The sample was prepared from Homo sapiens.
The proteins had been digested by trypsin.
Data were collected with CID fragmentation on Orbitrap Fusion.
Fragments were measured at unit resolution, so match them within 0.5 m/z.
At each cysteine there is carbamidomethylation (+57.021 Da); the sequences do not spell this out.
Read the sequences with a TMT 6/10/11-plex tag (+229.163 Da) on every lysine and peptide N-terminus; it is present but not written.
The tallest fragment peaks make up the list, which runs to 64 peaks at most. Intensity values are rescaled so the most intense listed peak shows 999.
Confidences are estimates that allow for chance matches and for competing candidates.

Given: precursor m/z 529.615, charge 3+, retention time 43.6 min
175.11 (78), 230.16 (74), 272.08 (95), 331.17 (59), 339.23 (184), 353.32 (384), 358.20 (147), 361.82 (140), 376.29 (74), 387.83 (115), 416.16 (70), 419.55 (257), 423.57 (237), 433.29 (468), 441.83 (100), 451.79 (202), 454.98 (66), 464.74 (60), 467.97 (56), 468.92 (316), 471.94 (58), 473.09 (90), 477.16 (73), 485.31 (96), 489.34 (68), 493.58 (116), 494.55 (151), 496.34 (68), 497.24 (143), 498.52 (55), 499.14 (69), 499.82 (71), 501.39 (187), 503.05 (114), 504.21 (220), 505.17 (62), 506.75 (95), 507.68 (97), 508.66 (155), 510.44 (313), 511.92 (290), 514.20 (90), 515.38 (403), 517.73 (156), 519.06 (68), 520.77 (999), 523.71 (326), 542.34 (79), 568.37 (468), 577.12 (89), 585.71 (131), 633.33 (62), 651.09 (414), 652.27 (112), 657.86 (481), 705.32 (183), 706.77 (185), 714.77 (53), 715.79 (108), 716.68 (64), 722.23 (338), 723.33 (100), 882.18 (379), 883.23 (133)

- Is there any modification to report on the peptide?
  No modification to report.

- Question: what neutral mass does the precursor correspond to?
  First m/z − 1.00728, then × 3: 1585.823 Da.

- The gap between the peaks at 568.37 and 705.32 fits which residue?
  The spacing of 136.95 matches histidine (H), whose residue mass is 137.06.

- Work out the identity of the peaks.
  b3 (568.37), b5^2+ (433.29), y5 (651.09), b4^2+ (353.32), y7 (882.18), y6 (722.23), precursor-H2O^3+ (523.71), b6^2+ (468.92), y8^2+ (510.44), y4 (504.21), b10^2+ (706.77), b4 (705.32), b1 (358.20), y6^2+ (361.82), y7 M+1 (883.23), b8^2+ (585.71), y5 M+1 (652.27), y6 M+1 (723.33), y7^2+ (441.83), b7^2+ (542.34), y1 (175.11), y4 M+1 (505.17)

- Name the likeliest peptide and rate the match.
  QPLHCAFSLER (high)

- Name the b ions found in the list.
  b1, b3, b4, b5, b6, b7, b8 and b10.